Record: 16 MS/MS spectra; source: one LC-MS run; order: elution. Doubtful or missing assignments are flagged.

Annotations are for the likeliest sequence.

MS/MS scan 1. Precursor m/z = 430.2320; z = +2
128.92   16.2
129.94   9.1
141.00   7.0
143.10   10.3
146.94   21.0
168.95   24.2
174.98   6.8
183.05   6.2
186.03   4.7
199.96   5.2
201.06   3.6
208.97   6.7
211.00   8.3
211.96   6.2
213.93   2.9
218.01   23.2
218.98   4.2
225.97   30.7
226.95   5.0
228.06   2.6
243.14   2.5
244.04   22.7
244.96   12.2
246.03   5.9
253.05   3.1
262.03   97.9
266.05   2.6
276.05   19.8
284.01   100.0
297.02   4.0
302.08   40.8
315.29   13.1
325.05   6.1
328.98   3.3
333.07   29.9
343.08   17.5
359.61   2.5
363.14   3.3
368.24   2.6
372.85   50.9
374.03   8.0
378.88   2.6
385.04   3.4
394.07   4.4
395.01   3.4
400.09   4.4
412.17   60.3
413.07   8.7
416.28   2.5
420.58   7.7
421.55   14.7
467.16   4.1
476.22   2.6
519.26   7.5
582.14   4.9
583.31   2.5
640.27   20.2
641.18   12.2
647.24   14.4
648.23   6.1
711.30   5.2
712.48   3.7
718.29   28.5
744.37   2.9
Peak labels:
- 146.94: y1 +K
- 244.04: y4++ +NLL
- 372.85: b3 +EDQ
- 128.92: y1-H2O
- 582.14: b5-H2O
- 374.03: b3 isotope
- 583.31: b5-H2O isotope
Leading candidate: EDQNLLK (0.70)

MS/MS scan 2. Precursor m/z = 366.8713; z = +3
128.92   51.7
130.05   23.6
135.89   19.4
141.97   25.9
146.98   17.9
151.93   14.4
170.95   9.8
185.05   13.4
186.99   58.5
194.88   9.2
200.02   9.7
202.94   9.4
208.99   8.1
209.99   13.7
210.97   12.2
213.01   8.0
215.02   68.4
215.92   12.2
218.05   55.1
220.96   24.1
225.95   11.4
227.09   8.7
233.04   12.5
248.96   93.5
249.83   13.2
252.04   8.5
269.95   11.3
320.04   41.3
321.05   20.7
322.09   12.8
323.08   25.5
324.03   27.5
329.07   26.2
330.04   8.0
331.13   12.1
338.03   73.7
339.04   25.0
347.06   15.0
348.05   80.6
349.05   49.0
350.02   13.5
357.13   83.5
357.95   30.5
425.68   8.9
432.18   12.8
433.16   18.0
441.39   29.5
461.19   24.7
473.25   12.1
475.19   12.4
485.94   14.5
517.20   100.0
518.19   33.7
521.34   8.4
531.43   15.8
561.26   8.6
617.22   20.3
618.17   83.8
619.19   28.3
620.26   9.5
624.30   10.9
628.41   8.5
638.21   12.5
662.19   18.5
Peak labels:
- 146.98: y1 +K
- 218.05: y2 +A
- 347.06: y3 +E
- 475.19: y4 +K
- 638.21: y5 +Y
- 425.68: y7++ +VI
- 248.96: b2 +[Gln->pyro-Glu]-QH
- 348.05: b3 +V
- 461.19: b4 +I
- 624.30: b5 +Y
- 441.39: b7++ +KE
- 128.92: y1-H2O
- 220.96: a2
- 320.04: a3 or y5++
- 135.89: imm Y
Leading candidate: [Gln->pyro-Glu]-QHVIYKEAK (0.99)
Mass error: +4.7 ppm; Backbone bonds with an ion: 7 of 8; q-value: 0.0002; From protein: Large ribosomal subunit protein bL33 (rpmG, P0A7P1)

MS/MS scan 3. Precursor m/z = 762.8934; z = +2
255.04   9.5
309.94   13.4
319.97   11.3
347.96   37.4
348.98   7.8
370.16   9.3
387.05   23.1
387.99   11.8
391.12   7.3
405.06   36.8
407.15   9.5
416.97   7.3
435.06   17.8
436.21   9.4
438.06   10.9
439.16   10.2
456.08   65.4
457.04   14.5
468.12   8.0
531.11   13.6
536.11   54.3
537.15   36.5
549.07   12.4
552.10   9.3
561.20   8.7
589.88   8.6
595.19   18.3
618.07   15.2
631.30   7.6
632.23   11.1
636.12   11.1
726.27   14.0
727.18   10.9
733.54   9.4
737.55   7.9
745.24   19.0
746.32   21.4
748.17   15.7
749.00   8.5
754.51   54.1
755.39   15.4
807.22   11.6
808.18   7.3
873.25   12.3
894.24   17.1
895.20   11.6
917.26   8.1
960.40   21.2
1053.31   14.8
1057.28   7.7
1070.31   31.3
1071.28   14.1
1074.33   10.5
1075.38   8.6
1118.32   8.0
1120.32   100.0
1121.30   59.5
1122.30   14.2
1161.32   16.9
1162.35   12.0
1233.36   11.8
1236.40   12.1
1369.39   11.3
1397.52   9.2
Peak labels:
- 468.12: y4
- 807.22: y7 +PNQ
- 894.24: y8 +S
- 1120.32: y10 +PE
- 1233.36: y11 +L
- 405.06: b3 +KYL
- 631.30: b5 +PE
- 1057.28: b9
- 387.05: b3-H2O
- 808.18: y7 isotope
- 895.20: y8 isotope
- 1121.30: y10 isotope
Leading candidate: KYLPESPNQYASK (0.90)
Mass error: +6.7 ppm; Backbone bonds with an ion: 5 of 12; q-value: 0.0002; From protein: DNA topoisomerase 1 (topA, P06612)

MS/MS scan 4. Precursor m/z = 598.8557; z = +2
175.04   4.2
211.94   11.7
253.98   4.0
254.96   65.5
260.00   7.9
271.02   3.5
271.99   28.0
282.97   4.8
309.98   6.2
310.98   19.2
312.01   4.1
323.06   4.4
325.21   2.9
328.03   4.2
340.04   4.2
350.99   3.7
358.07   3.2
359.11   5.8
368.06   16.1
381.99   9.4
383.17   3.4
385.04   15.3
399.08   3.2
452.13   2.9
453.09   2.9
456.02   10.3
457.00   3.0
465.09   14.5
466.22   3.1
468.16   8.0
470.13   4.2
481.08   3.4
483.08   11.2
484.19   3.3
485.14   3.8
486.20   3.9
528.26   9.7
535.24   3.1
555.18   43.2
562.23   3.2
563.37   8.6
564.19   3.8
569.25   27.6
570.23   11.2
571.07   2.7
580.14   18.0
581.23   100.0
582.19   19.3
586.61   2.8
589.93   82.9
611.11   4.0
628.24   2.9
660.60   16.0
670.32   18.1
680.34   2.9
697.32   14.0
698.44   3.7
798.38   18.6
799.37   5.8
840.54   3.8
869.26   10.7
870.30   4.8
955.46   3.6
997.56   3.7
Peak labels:
- 260.00: y2 +IK
- 359.11: y3 +V
- 569.25: y5 +PI
- 697.32: y6 +Q
- 798.38: y7 +T
- 869.26: y8 +A
- 997.56: y9 +Q
- 328.03: b3 +QAQ
- 399.08: b4 +A
- 628.24: b6 +TQ
- 680.34: y6-NH3
- 309.98: b3-H2O
- 310.98: b3-NH3
- 381.99: b4-NH3
- 483.08: b5-NH3
- 611.11: b6-NH3
- 589.93: p-H2O++
- 383.17: b4-NH3 isotope
- 484.19: b5-NH3 isotope
- 570.23: y5 isotope
- 698.44: y6 isotope
- 799.37: y7 isotope
- 870.30: y8 isotope
Leading candidate: QAQATQPIVIK (0.99)
Mass error: +3.7 ppm; Backbone bonds with an ion: 7 of 10; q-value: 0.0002; From protein: Ion-translocating oxidoreductase complex subunit C (rsxC, P58324)

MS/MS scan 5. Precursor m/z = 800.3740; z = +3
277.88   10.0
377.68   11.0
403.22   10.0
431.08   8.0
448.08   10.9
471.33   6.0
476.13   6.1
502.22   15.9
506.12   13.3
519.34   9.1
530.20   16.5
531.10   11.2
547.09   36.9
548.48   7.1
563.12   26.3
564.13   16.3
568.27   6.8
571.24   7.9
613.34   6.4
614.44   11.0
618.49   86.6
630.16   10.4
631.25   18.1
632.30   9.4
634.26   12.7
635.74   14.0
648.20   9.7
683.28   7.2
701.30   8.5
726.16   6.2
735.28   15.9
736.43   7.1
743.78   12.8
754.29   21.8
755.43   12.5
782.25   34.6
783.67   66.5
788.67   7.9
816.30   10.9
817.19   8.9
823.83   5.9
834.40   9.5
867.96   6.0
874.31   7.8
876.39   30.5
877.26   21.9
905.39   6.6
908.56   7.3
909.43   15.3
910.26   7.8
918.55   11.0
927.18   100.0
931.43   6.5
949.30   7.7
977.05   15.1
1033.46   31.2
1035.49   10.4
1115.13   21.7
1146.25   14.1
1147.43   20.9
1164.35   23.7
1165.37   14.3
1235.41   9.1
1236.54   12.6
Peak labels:
- 754.29: y6
- 377.68: y6++
- 1235.41: y11
- 726.16: y13++ +SE
- 783.67: y14++ +N
- 876.39: y15++ +W
- 1033.46: y18++ +NVT
- 1115.13: y19++ +Y
- 743.78: y19+++
- 448.08: b4
- 547.09: b5 +V
- 648.20: b6 +T
- 834.40: b7 +W
- 1035.49: b9 +NS
- 1164.35: b10 +E
- 431.08: b4-NH3
- 530.20: b5-NH3
- 630.16: b6-H2O
- 816.30: b7-H2O
- 931.43: b8-NH3
- 735.28: b13-H2O++
- 618.49: y11++ or y16+++
- 631.25: b11++ or b6-NH3
- 927.18: y16++ or b17-H2O++
- 755.43: y6 isotope
- 1165.37: b10 isotope
Leading candidate: VAYNVTWNSEPPESAPEHTDR (0.99)
Mass error: +7.3 ppm; Backbone bonds with an ion: 10 of 20; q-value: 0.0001; From protein: Uncharacterized protein YdiY (ydiY, P76206)

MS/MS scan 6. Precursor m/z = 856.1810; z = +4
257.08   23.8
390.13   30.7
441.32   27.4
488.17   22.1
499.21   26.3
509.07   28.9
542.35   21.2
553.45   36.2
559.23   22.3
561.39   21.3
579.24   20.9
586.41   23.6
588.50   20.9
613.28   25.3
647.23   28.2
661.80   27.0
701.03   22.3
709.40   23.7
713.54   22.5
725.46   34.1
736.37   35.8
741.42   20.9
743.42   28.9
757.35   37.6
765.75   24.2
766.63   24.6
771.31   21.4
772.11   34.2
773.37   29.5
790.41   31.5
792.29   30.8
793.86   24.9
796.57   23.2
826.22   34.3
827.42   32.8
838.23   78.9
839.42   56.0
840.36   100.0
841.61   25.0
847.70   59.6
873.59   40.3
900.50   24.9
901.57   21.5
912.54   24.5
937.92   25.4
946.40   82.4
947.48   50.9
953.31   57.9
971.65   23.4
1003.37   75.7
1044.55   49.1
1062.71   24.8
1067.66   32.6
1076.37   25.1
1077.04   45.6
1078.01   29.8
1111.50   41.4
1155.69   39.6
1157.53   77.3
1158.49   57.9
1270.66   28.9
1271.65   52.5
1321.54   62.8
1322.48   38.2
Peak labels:
- 900.50: y8
- 971.65: y9 +A
- 736.37: y15++
- 772.11: y16++ +A
- 1003.37: y20++
- 1076.37: y21++ +M[Oxidation]
- 912.54: y27+++
- 586.41: b6
- 1044.55: b11
- 1270.66: b13 +LI
- 709.40: b14++ +M[Oxidation]
- 765.75: b15++ +I
- 257.08: y2-H2O
- 579.24: b12++ or y11++
- 946.40: y19++ or y28+++
- 1157.53: y11 or b12
Leading candidate: VSVGDKTQTGALIM[Oxidation]IFDSADGAADAAPAQAEEKK (0.90)
Mass error: +6.7 ppm; Backbone bonds with an ion: 10 of 33; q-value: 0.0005; From protein: Dihydrolipoyllysine-residue acetyltransferase component of pyruvate dehydrogenase complex (aceF, P06959)

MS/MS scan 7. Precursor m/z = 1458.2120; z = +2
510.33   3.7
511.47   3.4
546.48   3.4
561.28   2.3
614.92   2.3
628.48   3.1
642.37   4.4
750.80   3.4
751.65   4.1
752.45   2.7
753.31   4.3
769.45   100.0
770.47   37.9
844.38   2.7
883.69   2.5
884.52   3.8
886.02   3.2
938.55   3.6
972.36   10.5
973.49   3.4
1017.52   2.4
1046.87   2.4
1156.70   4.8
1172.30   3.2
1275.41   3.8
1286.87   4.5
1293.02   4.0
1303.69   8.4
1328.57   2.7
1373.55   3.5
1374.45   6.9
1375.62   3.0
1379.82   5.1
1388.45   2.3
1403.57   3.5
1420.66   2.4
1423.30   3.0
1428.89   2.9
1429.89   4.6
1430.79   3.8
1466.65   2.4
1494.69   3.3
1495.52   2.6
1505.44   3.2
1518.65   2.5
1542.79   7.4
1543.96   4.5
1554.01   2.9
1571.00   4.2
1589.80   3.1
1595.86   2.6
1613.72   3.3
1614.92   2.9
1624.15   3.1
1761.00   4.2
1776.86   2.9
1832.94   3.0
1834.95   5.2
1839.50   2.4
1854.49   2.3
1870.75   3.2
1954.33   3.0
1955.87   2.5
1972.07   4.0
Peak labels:
- 769.45: y7
- 1379.82: y12
- 1494.69: y13 +D
- 642.37: b7
- 1870.75: b18
- 751.65: y7-H2O
- 1403.57: b14-H2O
- 1518.65: b15-H2O
- 1595.86: a16
- 770.47: y7 isotope
- 1495.52: y13 isotope
Leading candidate: VGADISVVGYDDTEDSSC[Carbamidomethyl]YIPPLTTIK (0.90)
Mass error: +10.3 ppm; Backbone bonds with an ion: 5 of 26; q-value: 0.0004; From protein: Lactose operon repressor (lacI, P03023)

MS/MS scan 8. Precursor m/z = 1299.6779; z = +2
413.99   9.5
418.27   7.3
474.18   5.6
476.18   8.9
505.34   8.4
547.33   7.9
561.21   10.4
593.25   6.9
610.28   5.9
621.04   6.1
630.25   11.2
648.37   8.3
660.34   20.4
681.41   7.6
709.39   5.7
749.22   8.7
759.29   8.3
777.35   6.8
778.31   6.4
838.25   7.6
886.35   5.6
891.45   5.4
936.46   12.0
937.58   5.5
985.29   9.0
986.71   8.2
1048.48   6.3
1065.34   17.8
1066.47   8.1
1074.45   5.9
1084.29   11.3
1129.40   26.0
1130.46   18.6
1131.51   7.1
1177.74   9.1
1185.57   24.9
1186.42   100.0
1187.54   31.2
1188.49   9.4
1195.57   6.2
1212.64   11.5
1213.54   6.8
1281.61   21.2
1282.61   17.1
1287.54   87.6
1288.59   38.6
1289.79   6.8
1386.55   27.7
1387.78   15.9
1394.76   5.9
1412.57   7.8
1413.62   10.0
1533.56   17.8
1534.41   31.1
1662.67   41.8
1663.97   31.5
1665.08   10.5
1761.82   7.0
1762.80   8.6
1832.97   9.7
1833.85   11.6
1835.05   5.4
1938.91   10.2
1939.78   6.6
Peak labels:
- 476.18: y6
- 660.34: y8 +LA
- 759.29: y9 +V
- 1129.40: y12 +PC[Carbamidomethyl]L
- 1186.42: y13 +G
- 1287.54: y14 +T
- 1386.55: y15 +V
- 1533.56: y16 +F
- 1662.67: y17 +E
- 1761.82: y18 +V
- 1832.97: y19 +A
- 936.46: b9
- 1065.34: b10 +E
- 1412.57: b13 +FVT
- 1938.91: b18
- 621.04: b6-NH3
- 749.22: b7-NH3
- 1048.48: b10-NH3
- 1195.57: b11-NH3
- 610.28: a6
- 937.58: b9 isotope
- 1066.47: b10 isotope
- 1130.46: y12 isotope
- 1187.54: y13 isotope
- 1288.59: y14 isotope
- 1762.80: y18 isotope
- 1833.85: y19 isotope
- 1939.78: b18 isotope
Leading candidate: LNPGQQQAVEFVTGPC[Carbamidomethyl]LVLAGAGSGK (0.90)
Mass error: +5.4 ppm; Backbone bonds with an ion: 11 of 25; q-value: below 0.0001; From protein: ATP-dependent DNA helicase Rep (rep, P09980)

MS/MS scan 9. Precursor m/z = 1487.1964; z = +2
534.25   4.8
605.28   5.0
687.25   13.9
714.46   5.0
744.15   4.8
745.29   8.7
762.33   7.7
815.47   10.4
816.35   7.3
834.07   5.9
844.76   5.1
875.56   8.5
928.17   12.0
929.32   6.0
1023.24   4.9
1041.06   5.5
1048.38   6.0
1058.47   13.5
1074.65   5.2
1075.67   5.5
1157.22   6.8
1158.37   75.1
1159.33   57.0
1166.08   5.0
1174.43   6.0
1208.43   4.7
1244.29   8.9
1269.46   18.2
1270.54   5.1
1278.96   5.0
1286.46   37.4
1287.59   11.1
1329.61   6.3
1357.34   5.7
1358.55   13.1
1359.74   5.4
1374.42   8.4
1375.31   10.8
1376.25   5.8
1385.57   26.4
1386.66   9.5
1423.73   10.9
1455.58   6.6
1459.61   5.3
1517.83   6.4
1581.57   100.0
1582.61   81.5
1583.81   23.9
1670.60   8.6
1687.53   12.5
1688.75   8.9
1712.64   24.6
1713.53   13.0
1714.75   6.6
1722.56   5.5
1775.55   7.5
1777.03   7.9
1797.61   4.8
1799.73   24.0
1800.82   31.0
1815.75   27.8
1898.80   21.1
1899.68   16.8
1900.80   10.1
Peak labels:
- 762.33: y6
- 1158.37: y10
- 1286.46: y11 +Q
- 1385.57: y12 +V
- 1581.57: y14 +PV
- 1712.64: y15 +M
- 1799.73: y16 +S
- 1898.80: y17 +V
- 1358.55: y25++
- 1174.43: b11
- 1687.53: b16
- 1815.75: b17 +Q
- 1269.46: y11-NH3
- 687.25: b6-H2O
- 744.15: b7-H2O
- 928.17: b9-H2O
- 1157.22: b11-NH3
- 1244.29: b12-NH3
- 1374.42: b13-H2O
- 1375.31: b13-NH3
- 1670.60: b16-NH3
- 1797.61: b17-H2O
- 1159.33: y10 isotope
- 1270.54: y11-NH3 isotope
- 1287.59: y11 isotope
- 1376.25: b13-NH3 isotope
- 1386.66: y12 isotope
- 1582.61: y14 isotope
- 1713.53: y15 isotope
- 1800.82: y16 isotope
- 1899.68: y17 isotope
Leading candidate: EEM[Oxidation]NNAGAIEVSMPVVQPADLWQESGR (0.90)
Mass error: +4.6 ppm; Backbone bonds with an ion: 9 of 26; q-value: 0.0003; From protein: Proline--tRNA ligase (proS, Q8X8W2)

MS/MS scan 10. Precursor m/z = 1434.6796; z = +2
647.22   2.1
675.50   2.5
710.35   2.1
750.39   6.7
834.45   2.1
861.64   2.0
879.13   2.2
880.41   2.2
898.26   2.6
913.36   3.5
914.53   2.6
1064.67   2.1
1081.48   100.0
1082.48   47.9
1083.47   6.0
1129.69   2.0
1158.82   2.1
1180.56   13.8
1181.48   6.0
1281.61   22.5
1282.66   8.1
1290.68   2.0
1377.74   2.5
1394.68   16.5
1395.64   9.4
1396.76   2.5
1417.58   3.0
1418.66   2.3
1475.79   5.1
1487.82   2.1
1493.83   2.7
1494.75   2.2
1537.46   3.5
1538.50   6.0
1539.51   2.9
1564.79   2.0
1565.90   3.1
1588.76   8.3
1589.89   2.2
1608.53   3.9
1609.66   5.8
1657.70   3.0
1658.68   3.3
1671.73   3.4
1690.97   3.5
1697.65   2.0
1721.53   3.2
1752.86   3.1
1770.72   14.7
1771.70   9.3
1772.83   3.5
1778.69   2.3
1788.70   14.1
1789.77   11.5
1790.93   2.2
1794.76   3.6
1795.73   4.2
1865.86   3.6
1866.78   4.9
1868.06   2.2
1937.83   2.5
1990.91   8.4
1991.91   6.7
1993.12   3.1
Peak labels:
- 861.64: y17++
- 1778.69: y18 +G
- 1865.86: y19 +S
- 1752.86: b18
- 1937.83: b20 +GQ
- 1129.69: b12-H2O
- 1990.91: b21-H2O
- 1866.78: y19 isotope
Leading candidate: ISMISELASASGIAGM[Oxidation]C[Carbamidomethyl]GGQALDLDAEGK (0.90)
Mass error: +3.3 ppm; Backbone bonds with an ion: 5 of 28; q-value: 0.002; From protein: Farnesyl diphosphate synthase (ispA, P22939)

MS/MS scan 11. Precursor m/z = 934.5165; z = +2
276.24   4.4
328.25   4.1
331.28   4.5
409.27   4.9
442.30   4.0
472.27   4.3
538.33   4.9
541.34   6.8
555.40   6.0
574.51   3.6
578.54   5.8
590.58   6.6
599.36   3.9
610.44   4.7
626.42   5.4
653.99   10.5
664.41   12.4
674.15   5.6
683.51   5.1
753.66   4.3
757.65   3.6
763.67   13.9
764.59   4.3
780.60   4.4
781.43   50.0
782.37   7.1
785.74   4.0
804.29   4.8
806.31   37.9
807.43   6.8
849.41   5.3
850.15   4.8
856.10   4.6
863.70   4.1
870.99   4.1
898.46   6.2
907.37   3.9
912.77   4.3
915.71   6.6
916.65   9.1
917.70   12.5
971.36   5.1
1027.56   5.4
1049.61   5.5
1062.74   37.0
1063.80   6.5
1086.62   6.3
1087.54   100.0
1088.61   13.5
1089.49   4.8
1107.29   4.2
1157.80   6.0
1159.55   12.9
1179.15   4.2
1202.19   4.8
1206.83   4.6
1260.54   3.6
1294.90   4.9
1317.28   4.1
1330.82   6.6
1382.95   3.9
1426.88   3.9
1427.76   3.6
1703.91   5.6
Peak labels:
- 806.31: y7
- 1087.54: y10 +PAI
- 781.43: b8
- 1062.74: b11 +PAI
- 1159.55: b12 +P
- 664.41: b7-H2O
- 763.67: b8-H2O
- 764.59: b8-H2O isotope
- 782.37: b8 isotope
- 807.43: y7 isotope
- 1063.80: b11 isotope
- 1088.61: y10 isotope
Leading candidate: TLPEIGAVPAIPQQSSLF (0.60)

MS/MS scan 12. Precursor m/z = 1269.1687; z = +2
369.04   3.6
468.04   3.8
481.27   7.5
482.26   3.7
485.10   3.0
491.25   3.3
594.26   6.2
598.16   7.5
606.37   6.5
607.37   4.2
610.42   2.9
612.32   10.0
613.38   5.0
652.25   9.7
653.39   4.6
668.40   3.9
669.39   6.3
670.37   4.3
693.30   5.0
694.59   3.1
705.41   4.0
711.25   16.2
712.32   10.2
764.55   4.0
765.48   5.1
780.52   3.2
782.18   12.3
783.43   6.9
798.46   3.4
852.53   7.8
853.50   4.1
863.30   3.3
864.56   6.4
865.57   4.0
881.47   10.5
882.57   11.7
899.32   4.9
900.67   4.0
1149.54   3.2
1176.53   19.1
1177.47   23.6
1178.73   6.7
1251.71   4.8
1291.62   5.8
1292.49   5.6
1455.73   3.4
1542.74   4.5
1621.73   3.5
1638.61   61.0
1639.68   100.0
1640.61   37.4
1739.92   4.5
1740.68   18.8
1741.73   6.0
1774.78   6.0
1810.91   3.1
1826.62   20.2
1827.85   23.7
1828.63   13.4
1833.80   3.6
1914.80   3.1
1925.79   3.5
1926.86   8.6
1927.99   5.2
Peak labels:
- 491.25: y5
- 606.37: y6 +D
- 705.41: y7 +V
- 852.53: y8 +F
- 1176.53: y11 +PNL
- 1291.62: y12 +D
- 1638.61: y15 +PSY
- 1739.92: y16 +T
- 1826.62: y17 +S
- 1925.79: y18 +V
- 612.32: b7
- 711.25: b8 +V
- 798.46: b9 +S
- 899.32: b10 +T
- 1621.73: y15-NH3
- 481.27: b6-H2O
- 594.26: b7-H2O
- 693.30: b8-H2O
- 780.52: b9-H2O
- 881.47: b10-H2O
- 1914.80: b19-NH3
- 613.38: b7 isotope
- 853.50: y8 isotope
- 1292.49: y12 isotope
Leading candidate: TGGVLALVSTPSYDPNLFVDGISSK (0.90)
Mass error: +6.6 ppm; Backbone bonds with an ion: 10 of 24; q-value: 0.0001; From protein: Peptidoglycan D,D-transpeptidase MrdA (mrdA, P0AD67)

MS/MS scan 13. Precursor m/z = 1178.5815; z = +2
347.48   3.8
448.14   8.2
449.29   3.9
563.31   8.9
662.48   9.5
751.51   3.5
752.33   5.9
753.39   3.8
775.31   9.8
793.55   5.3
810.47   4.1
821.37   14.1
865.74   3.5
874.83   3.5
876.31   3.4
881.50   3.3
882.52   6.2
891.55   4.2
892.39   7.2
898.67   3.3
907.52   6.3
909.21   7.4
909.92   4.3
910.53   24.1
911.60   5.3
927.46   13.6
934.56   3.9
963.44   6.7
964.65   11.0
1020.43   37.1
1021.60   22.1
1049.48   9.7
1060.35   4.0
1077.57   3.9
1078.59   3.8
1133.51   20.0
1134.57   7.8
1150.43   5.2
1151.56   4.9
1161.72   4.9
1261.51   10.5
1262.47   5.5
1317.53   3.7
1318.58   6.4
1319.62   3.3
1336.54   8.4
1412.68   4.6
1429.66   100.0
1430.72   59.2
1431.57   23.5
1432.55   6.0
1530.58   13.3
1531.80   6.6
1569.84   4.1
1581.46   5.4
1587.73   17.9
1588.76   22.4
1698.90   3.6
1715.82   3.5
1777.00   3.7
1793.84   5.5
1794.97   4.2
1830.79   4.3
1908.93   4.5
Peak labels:
- 448.14: y4
- 563.31: y5 +D
- 775.31: y7 +LV
- 963.44: y9 +GM
- 1020.43: y10 +G
- 1133.51: y11 +L
- 1261.51: y12 +Q
- 1429.66: y14 +PA
- 1530.58: y15 +T
- 1587.73: y16 +G
- 1715.82: y17 +Q
- 927.46: b8
- 1336.54: b12
- 1793.84: b17
- 1908.93: b18 +D
- 1412.68: y14-NH3
- 1569.84: y16-H2O
- 1698.90: y17-NH3
- 752.33: b6-NH3
- 909.21: b8-H2O
- 1077.57: b10-H2O
- 1318.58: b12-H2O
- 1021.60: y10 isotope
- 1134.57: y11 isotope
- 1262.47: y12 isotope
- 1430.72: y14 isotope
- 1794.97: b17 isotope
Leading candidate: SYYINQGTPAQLGGMLVDMAAR (0.99)
Mass error: +5.6 ppm; Backbone bonds with an ion: 11 of 21; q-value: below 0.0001; From protein: Autoinducer 2-binding protein LsrB (lsrB, Q8XAY9)

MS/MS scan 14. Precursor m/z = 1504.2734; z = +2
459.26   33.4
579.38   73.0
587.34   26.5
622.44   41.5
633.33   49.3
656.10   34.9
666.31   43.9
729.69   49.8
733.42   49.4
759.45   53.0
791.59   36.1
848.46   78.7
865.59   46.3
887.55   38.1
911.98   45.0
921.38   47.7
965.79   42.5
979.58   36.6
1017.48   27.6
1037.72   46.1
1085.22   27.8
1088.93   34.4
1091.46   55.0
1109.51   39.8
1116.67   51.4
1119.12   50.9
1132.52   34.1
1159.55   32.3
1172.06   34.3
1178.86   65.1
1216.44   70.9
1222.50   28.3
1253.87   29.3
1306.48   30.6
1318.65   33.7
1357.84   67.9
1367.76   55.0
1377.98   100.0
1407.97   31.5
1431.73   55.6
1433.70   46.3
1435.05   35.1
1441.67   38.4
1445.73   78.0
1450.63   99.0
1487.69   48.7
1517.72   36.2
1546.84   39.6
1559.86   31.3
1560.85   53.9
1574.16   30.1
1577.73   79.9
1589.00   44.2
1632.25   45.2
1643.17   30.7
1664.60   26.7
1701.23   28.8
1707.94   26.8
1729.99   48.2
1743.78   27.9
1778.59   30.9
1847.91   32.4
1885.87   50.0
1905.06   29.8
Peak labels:
- 459.26: y4
- 622.44: y5 +Y
- 865.59: y7 +DQ
- 1091.46: y9 +LL
- 1178.86: y10 +S
- 1377.98: y12 +AQ
- 1905.06: y17
- 579.38: b5
- 666.31: b6 +S
- 1431.73: b13
- 1559.86: b14 +Q
Leading candidate: [Gln->pyro-Glu]-QLAPWSPQPDKAEQAAQSLLDQYAQLK (0.90)
Mass error: +7.8 ppm; Backbone bonds with an ion: 11 of 26; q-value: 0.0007; From protein: Vitamin B12-binding protein (btuF, Q8X8Z0)

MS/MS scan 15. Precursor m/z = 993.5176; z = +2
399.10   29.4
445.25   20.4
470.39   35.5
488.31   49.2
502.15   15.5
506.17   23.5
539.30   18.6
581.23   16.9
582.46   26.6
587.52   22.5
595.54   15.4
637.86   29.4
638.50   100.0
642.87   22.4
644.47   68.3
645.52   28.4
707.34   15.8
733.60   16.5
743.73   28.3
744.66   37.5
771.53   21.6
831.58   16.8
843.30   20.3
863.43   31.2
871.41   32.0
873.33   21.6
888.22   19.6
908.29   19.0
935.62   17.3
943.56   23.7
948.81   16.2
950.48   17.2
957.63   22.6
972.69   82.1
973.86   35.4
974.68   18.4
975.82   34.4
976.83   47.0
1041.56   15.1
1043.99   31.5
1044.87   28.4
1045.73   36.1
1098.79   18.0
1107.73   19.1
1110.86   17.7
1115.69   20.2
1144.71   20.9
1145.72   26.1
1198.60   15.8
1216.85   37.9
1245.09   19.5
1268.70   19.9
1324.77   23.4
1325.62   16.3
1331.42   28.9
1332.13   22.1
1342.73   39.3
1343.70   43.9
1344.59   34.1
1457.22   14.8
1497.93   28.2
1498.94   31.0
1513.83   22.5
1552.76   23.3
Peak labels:
- 488.31: y4
- 587.52: y5 +V
- 644.47: y6 +G
- 743.73: y7 +V
- 871.41: y8 +Q
- 972.69: y9 +T
- 1043.99: y10 +A
- 1144.71: y11 +T
- 399.10: b4
- 470.39: b5 +A
- 771.53: b8 +SVD
- 943.56: b10 +AT
- 1115.69: b12 +AT
- 1342.73: b14 +QV
- 1498.94: b16 +GV
- 539.30: b6-H2O
- 638.50: b7-H2O
- 1324.77: b14-H2O
- 645.52: y6 isotope
- 973.86: y9 isotope
- 1325.62: b14-H2O isotope
Leading candidate: [Gln->pyro-Glu]-QGMVASVDATATQVGVDILK (0.99)
Mass error: +3.4 ppm; Backbone bonds with an ion: 11 of 19; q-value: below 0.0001; From protein: Glutathione hydrolase proenzyme (ggt, P18956)

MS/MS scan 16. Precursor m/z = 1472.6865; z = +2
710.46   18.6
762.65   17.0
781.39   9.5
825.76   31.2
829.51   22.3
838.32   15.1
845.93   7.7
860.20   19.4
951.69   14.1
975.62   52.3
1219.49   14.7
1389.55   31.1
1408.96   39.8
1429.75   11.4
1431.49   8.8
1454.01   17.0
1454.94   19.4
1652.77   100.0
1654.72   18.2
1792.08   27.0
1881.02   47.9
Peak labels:
- 975.62: y9
- 1652.77: y15
- 1881.02: y17 +DI
- 710.46: b7
- 838.32: b8 +Q
- 951.69: b9 +I
Leading candidate: [Gln->pyro-Glu]-QQVENGAQIIDINMDEGMLDAEAAMVR (0.60)

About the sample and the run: In terms of species, the sample is from Escherichia coli. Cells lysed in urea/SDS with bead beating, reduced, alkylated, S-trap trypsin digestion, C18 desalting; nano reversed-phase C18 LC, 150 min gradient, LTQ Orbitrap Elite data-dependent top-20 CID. The sample: material: cells. The protease here was trypsin. Spectra were acquired by CID fragmentation; the instrument was LTQ Orbitrap Elite. Expect fragment mass errors of up to 0.5 m/z.